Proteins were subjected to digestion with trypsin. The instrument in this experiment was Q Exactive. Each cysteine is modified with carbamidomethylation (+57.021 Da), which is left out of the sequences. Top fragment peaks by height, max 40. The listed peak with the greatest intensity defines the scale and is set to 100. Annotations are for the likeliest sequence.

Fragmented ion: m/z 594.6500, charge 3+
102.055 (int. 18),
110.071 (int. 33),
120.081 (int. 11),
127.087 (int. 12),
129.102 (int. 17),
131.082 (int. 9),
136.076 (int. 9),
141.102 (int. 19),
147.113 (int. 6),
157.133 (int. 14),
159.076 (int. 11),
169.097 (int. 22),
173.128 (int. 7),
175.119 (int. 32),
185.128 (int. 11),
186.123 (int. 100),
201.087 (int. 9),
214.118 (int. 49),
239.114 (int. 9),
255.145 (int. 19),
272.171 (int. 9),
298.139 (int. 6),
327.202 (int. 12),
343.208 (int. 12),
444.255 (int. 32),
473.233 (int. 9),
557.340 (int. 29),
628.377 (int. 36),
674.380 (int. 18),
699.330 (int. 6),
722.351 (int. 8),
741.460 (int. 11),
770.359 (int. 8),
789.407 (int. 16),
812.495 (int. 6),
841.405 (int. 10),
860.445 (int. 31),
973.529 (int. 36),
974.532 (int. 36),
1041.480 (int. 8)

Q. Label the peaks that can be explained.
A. 175.119 is y1, 272.171 is y2, 343.208 is y3, 444.255 is y4, 557.340 is y5, 628.377 is y6, 741.460 is y7, 812.495 is y8, 159.076 is b2, 473.233 is b5, 699.330 is b7, 770.359 is b8, 841.405 is b9, 1041.480 is b11, 255.145 is y2-NH3, 214.118 is y4-NH3++, 131.082 is a2, 298.139 is int APE, 102.055 is imm. E

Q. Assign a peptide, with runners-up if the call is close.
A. SADKAPEAAEALAITAPR, probability 99%
Likely interfering peptide: NVLADASVIER, charge 2, m/z 593.82; its peaks: 327.202 is b3, 674.380 is y6, 789.407 is y7, 860.445 is y8, 973.529 is y9